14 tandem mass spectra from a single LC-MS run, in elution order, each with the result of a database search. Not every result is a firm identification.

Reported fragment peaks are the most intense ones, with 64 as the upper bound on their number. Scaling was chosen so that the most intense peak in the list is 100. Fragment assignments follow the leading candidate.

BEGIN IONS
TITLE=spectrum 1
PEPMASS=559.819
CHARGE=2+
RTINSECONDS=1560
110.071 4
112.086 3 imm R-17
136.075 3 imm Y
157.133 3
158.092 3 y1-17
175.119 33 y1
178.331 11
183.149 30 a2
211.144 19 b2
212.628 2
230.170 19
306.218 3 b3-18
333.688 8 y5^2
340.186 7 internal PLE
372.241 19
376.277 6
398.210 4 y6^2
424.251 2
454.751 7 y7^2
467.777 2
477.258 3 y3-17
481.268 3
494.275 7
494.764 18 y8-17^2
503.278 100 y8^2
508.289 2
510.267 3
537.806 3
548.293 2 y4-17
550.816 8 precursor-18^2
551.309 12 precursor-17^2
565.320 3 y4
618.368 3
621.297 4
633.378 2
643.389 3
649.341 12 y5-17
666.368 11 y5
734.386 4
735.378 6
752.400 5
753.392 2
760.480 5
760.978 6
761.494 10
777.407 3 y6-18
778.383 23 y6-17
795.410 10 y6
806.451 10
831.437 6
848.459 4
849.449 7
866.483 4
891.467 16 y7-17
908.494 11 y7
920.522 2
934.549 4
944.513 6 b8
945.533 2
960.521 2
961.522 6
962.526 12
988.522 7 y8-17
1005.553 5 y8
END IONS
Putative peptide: LPLETAYRR 0.99
Calculated mass: 1117.6244 Da | Intensity explained: 65% | Protein: Epiplakin (EPPK1, P58107) | Species: Homo sapiens | Observed mass: 1117.623 Da

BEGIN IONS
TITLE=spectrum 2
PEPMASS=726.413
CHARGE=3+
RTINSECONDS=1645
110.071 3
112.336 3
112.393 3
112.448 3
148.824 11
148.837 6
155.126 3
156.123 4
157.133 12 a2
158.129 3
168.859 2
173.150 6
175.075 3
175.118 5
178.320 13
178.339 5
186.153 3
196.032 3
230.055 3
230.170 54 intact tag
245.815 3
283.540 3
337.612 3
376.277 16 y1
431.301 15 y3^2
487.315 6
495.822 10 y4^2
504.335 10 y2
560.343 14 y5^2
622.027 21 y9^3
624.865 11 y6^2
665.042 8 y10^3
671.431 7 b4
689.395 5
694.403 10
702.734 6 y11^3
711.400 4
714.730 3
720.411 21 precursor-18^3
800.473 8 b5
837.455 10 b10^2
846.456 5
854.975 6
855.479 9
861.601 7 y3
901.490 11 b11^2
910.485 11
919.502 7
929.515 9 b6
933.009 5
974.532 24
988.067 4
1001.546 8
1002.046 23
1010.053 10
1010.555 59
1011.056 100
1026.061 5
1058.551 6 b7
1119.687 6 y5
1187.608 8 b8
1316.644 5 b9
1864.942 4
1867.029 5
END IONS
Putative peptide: ALEK(+229.16)EEEEEK(+229.16)QK(+229.16) 0.99
Calculated mass: 2176.2196 Da | Intensity explained: 40% | Protein: Pre-mRNA-processing factor 40 homolog A (PRPF40A, O75400) | Species: Homo sapiens | Observed mass: 2176.217 Da

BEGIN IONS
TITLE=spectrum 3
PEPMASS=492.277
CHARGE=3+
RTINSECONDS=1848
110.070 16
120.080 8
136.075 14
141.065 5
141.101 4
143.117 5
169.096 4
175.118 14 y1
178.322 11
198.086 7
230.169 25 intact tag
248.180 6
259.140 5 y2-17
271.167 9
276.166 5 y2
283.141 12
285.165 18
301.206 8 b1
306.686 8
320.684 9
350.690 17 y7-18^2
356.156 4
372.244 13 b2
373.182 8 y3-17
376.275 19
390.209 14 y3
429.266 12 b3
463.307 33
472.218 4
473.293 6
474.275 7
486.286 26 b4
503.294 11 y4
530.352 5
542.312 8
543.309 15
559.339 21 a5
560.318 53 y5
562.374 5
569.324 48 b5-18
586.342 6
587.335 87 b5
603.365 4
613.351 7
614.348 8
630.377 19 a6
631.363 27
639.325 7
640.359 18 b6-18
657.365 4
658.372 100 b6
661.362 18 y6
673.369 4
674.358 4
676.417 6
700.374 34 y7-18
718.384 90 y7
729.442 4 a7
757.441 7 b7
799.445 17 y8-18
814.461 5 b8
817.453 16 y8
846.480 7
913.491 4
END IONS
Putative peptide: (+229.16)-AAGGTAVGTGLNTR 0.99
Calculated mass: 1473.8102 Da | Intensity explained: 68% | Protein: Fumarate hydratase, mitochondrial (FH, P07954) | Species: Homo sapiens | Observed mass: 1473.809 Da | Termini: one end was not made by the enzyme

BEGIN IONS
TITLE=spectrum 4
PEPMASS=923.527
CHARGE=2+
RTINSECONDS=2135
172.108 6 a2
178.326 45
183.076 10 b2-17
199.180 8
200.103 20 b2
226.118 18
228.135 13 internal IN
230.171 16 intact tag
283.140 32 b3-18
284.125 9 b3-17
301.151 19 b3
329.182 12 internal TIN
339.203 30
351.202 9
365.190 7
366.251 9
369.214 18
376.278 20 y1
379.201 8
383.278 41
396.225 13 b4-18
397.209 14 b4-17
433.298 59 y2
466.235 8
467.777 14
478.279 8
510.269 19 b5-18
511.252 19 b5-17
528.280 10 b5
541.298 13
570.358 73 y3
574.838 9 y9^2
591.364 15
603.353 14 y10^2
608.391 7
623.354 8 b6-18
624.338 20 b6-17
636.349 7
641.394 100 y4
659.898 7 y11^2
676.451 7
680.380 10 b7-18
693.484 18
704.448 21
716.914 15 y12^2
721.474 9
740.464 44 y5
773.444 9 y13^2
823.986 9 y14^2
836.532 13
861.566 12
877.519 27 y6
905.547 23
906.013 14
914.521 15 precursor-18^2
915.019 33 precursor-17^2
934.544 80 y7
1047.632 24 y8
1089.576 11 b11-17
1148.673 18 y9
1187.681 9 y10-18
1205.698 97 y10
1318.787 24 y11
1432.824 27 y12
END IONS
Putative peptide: QATINIGTIGHVAHGK(+229.16) 0.99
Calculated mass: 1845.0424 Da | Intensity explained: 72% | Observed mass: 1845.039 Da

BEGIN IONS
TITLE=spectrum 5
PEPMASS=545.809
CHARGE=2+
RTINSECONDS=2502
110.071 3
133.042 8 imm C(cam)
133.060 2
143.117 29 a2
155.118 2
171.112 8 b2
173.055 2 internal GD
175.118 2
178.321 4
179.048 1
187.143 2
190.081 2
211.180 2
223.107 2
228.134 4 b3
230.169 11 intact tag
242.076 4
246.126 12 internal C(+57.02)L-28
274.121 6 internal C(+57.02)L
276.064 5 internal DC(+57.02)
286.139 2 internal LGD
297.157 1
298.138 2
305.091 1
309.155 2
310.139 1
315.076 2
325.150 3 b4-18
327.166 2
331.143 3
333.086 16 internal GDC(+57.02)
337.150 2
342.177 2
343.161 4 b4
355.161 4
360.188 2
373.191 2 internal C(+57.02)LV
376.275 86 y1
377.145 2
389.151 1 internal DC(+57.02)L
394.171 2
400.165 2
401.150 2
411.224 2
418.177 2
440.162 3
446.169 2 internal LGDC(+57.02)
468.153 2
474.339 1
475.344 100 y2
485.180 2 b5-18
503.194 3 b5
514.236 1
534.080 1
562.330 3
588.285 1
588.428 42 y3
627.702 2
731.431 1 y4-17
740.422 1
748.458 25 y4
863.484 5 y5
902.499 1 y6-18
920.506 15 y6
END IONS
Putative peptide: GLGDC(+57.02)LVK(+229.16) 0.99
Calculated mass: 1089.6055 Da | Intensity explained: 84% | Observed mass: 1089.603 Da

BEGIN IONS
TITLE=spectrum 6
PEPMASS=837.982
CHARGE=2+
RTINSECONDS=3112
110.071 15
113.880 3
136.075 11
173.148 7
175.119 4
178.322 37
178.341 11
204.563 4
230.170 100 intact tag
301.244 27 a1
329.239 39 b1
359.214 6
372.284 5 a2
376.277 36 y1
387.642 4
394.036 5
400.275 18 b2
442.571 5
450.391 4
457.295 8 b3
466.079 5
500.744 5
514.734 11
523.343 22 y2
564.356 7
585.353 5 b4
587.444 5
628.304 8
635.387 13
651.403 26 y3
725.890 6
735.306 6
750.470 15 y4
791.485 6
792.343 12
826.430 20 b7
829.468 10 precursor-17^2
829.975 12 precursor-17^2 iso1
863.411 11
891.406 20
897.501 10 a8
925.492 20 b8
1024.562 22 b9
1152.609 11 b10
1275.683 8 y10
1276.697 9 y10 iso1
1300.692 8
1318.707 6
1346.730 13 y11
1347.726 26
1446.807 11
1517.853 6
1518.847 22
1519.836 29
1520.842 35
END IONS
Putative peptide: (+229.16)-VAGQD(-18.01)GSVVQFK(+229.16) 0.60; else (+229.16)-VAGQDGS(-18.01)VVQFK(+229.16) 0.25
Observed mass: 1673.949 Da

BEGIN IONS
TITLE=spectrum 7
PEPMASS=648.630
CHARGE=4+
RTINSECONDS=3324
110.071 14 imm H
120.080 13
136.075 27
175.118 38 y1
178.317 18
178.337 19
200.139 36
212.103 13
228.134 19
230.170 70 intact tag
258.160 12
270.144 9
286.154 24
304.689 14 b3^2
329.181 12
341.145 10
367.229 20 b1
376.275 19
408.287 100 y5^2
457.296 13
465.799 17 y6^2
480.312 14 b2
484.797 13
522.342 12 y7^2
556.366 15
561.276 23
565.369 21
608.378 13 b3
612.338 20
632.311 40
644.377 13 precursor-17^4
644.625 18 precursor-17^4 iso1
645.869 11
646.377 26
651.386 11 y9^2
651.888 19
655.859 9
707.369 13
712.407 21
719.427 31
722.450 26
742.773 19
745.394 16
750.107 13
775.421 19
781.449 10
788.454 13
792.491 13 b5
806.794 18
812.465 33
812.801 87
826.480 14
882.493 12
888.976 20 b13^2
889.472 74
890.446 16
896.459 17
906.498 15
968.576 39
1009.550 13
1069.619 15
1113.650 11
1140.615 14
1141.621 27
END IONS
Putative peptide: (+229.16)-HLQLAIRNDEELN(+0.98)K(+229.16)LLGR 0.98
Calculated mass: 2590.4961 Da | Intensity explained: 27% | Observed mass: 2590.491 Da

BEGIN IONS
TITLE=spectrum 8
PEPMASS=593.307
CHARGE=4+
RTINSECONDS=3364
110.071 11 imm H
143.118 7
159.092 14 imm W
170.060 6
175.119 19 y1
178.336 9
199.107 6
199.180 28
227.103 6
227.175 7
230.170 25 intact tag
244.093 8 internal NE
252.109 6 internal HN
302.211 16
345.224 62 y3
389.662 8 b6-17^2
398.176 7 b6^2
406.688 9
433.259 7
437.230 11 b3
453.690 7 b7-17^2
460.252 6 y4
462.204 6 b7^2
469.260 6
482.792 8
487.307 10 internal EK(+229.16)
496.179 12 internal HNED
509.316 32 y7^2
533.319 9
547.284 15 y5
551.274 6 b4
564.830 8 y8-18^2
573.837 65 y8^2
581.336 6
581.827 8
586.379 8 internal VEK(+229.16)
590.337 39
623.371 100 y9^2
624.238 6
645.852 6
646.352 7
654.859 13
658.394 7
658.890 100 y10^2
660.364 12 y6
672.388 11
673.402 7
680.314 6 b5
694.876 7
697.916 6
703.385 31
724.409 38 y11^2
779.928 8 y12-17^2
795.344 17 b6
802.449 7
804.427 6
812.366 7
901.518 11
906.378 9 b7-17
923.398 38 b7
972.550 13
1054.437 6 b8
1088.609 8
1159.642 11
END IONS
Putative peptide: WLHNEDQMAVEK(+229.16)LSDGIR 0.99
Calculated mass: 2369.2001 Da | Intensity explained: 67% | Protein: Transaldolase (TALDO1, P37837) | Species: Homo sapiens | Observed mass: 2369.199 Da

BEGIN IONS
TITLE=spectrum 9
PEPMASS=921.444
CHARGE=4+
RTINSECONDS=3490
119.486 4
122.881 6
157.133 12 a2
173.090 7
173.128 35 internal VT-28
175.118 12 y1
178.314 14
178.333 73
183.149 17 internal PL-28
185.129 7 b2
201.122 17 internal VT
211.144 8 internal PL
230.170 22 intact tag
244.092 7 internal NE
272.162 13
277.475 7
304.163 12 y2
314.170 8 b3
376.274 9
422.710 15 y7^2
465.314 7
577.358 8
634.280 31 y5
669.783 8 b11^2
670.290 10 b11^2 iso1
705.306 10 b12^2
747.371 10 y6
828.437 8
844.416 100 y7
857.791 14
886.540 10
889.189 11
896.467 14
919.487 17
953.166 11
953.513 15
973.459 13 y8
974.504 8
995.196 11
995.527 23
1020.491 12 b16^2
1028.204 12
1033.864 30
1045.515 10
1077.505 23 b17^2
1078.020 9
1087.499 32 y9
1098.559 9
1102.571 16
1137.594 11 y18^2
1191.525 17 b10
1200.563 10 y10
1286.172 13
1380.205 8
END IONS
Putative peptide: LAEQAERYDDM(+15.99)AAAMK(+229.16)NVTELNEPLSNEER 0.98
Calculated mass: 3681.7453 Da | Intensity explained: 54% | Protein: 14-3-3 protein gamma (YWHAG, P61981) | Species: Homo sapiens | Observed mass: 3681.747 Da

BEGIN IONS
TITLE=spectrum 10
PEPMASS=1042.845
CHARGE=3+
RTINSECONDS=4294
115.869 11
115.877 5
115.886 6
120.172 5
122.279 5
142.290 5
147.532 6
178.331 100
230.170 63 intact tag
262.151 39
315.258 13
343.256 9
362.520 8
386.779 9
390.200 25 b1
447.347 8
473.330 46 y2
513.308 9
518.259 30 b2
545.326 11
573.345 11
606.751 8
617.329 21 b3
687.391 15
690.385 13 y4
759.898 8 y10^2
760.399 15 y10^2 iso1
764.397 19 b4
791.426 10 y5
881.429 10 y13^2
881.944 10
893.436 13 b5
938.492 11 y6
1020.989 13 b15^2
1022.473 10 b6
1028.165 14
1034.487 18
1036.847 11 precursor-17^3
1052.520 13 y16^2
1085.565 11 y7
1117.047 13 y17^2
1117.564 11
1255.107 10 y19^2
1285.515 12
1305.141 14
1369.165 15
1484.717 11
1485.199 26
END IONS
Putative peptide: (+229.16)-C(+57.02)QVFEETQIGGERYNFFTGC(+57.02)PK(+229.16) via the M+1 peak 0.99
Calculated mass: 3124.5152 Da | Intensity explained: 47% | Protein: T-complex protein 1 subunit eta (CCT7, Q99832) | Species: Homo sapiens | Observed mass: 3125.513 Da (M+1 peak)

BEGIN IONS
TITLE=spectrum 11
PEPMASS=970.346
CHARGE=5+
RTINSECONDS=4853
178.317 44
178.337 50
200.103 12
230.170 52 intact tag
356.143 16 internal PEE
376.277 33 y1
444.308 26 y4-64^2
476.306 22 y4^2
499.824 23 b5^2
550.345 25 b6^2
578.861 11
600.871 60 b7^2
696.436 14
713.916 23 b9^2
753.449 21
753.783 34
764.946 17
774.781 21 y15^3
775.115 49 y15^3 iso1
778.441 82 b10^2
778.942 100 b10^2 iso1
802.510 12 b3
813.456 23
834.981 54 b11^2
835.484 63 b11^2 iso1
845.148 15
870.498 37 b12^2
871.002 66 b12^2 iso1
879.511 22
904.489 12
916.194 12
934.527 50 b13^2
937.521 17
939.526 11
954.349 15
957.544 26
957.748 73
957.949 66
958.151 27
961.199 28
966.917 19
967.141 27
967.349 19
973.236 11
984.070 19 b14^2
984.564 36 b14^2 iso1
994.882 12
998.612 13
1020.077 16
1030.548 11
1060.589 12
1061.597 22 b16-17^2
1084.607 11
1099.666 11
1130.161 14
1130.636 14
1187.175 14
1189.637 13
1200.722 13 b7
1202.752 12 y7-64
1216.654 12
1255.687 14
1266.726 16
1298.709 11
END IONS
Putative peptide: (+229.16)-QSK(+229.16)PVTTPEEIAQVATISAN(+0.98)GDK(+229.16)EIGNIISDAM(+15.99)K(+229.16)K(+229.16) via the M+1 peak 0.75; else (+229.16)-QSK(+229.16)PVTTPEEIAQVATISANGDK(+229.16)EIGN(+0.98)IISDAM(+15.99)K(+229.16)K(+229.16) via the M+1 peak 0.10
Protein: 60 kDa heat shock protein, mitochondrial (HSPD1, P10809) | Species: Homo sapiens | Observed mass: 4846.694 Da (M+1 peak)

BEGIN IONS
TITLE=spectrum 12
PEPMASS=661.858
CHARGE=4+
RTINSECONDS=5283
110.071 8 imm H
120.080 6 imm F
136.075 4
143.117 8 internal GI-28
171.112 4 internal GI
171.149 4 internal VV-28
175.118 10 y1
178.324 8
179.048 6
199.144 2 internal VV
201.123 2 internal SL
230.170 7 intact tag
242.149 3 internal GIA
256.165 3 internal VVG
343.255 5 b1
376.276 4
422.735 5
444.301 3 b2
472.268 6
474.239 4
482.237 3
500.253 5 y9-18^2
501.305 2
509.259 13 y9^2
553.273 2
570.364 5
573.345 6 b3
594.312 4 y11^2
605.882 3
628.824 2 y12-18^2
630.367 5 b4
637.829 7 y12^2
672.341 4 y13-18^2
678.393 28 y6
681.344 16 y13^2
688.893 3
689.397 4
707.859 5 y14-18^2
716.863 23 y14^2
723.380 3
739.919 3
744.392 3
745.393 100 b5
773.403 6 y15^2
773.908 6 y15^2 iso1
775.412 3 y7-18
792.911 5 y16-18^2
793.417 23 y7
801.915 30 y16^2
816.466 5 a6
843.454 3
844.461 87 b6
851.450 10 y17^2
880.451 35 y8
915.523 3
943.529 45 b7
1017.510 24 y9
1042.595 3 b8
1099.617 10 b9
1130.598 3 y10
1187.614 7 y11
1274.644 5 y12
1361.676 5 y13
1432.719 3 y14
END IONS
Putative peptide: (+229.16)-ITEGDVVVGIASSGLHSN(+0.98)GFSLVR 0.99
Calculated mass: 2643.4071 Da | Intensity explained: 89% | Protein: Trifunctional purine biosynthetic protein adenosine-3 (GART, P22102) | Species: Homo sapiens | Observed mass: 2643.403 Da

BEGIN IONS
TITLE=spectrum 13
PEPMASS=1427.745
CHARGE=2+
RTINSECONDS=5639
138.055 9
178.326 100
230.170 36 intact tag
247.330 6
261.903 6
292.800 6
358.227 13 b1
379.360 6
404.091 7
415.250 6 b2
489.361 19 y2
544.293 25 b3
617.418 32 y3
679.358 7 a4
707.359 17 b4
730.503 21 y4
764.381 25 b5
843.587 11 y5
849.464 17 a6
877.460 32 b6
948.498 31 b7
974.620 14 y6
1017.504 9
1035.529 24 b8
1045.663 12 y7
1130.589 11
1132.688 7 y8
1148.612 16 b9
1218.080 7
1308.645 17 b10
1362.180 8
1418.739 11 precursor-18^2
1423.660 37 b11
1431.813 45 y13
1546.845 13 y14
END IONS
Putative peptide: (+229.16)-QGEYGLASIC(+57.02)N(+0.98)GGGGASAMLIQK(+229.16)L 0.90
Calculated mass: 2853.4770 Da | Intensity explained: 74% | Protein: Acetyl-CoA acetyltransferase, mitochondrial (ACAT1, P24752) | Species: Homo sapiens | Observed mass: 2853.475 Da

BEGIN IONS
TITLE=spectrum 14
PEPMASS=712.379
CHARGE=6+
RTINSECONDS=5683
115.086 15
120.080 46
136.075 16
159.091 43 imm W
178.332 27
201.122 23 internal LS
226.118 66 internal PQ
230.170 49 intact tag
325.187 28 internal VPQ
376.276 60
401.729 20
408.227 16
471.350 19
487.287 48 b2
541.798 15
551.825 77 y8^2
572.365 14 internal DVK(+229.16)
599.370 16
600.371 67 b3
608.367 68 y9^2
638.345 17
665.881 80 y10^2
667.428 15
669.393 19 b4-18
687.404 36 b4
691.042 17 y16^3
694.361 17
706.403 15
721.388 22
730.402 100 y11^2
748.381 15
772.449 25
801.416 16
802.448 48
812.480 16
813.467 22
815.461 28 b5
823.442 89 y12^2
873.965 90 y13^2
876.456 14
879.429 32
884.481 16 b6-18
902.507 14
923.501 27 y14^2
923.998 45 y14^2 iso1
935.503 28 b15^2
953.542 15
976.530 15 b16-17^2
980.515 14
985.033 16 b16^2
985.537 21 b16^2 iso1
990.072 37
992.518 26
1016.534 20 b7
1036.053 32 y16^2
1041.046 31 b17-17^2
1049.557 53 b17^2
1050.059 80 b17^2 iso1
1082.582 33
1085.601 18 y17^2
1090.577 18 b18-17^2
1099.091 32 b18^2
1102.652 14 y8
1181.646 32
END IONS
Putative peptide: (+229.16)-WALSQSNPSALRETVVEVPQVTWEDIGGLEDVK(+229.16)R via the M+2 peak 0.65; else (+229.16)-WALSQSNPSALRETVVEVPQ(+0.98)VTWEDIGGLEDVK(+229.16)R via the M+1 peak 0.20
Protein: Transitional endoplasmic reticulum ATPase (VCP, P55072) | Species: Homo sapiens | Observed mass: 4268.230 Da (M+2 peak)

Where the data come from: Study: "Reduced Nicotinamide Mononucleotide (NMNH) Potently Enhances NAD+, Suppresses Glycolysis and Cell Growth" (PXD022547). Taxonomy: Homo sapiens. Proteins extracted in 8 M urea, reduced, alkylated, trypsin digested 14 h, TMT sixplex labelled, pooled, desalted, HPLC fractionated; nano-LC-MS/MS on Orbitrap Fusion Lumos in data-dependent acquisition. The proteins underwent trypsin digestion. Precursors were fragmented using HCD; instrument: Orbitrap Fusion Lumos.